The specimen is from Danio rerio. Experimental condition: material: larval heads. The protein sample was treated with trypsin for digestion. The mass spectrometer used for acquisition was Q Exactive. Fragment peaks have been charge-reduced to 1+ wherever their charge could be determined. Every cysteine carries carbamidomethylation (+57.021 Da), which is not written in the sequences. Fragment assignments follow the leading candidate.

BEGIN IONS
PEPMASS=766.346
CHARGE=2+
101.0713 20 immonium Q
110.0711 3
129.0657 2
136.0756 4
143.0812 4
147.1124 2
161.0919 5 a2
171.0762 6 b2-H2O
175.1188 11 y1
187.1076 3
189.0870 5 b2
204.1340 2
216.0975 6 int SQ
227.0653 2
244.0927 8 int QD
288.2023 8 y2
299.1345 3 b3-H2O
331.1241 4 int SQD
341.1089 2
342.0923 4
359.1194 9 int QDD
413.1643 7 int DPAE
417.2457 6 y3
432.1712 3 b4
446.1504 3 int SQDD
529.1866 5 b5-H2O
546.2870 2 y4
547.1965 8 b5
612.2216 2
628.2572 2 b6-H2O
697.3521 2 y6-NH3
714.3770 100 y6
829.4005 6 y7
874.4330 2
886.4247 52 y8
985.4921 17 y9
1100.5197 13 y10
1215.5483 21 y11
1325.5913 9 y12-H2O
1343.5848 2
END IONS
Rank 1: TSQDDVGDPAEELR
Conf.: confident
Molecular formula: C61H98N18O28 | Calculated mass: 1530.6798 Da | Intensity explained: 91% | Bonds covered: 11 of 13 | Species: Danio rerio | Observed mass: 1530.677 Da